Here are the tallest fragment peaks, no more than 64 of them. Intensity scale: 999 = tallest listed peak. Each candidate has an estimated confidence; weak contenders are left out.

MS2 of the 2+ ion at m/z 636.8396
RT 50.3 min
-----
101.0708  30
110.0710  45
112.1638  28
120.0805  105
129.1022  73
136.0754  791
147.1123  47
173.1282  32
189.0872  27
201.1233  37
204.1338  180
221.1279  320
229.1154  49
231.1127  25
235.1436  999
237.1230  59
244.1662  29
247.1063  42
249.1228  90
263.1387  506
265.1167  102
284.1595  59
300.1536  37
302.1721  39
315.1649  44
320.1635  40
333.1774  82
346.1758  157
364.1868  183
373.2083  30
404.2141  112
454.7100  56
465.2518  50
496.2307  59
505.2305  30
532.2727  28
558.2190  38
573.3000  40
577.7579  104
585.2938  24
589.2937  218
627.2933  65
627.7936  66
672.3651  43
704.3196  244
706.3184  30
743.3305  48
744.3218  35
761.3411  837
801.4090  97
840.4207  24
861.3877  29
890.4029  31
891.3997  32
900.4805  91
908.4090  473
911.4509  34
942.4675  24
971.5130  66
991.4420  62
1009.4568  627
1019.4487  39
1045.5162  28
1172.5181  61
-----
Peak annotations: 129.1022 is y1-H2O+, 147.1123 is y1+, 189.0872 is b2+, 244.1662 is y2+, 284.1595 is b3-H2O+, 302.1721 is b3+, 373.2083 is b4+, 573.3000 is y5+, 672.3651 is y6+, 801.4090 is y7+, 900.4805 is y8+, 971.5130 is y9+
Peptide matches: {"TSLAVEVTNNPK": "strong"}
Matched intensity: 8%
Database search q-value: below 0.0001
Stretches of unproven order: T1-S2, T8-N10

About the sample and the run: The digesting enzyme was trypsin. MS/MS on Orbitrap Exploris 480, fragmentation by HCD.